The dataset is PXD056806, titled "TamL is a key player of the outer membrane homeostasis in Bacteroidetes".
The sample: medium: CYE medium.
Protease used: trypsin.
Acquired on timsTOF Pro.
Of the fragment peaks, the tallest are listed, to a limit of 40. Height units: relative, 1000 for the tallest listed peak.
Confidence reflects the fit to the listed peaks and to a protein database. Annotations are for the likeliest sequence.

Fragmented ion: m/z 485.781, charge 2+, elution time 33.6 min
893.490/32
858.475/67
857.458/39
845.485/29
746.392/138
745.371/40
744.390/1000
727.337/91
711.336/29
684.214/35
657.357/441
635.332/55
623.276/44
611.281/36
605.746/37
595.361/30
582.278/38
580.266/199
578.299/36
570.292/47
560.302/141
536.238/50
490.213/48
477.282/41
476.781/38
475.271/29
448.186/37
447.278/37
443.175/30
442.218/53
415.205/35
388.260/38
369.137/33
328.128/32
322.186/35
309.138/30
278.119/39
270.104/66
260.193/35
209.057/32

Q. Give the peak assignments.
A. 260.193 y2, 388.260 y4, 560.302 y6, 657.357 y7, 744.390 y8, 857.458 y9, 476.781 precursor-H2O++, 477.282 precursor-H2O++ isotope

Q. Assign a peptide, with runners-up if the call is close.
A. LISPDGGALK (prob. 0.99)

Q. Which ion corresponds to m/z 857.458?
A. m/z 857.458, ion y9, the last 9 residues (ISPDGGALK), charge 1+.

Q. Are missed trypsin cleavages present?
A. No site was missed.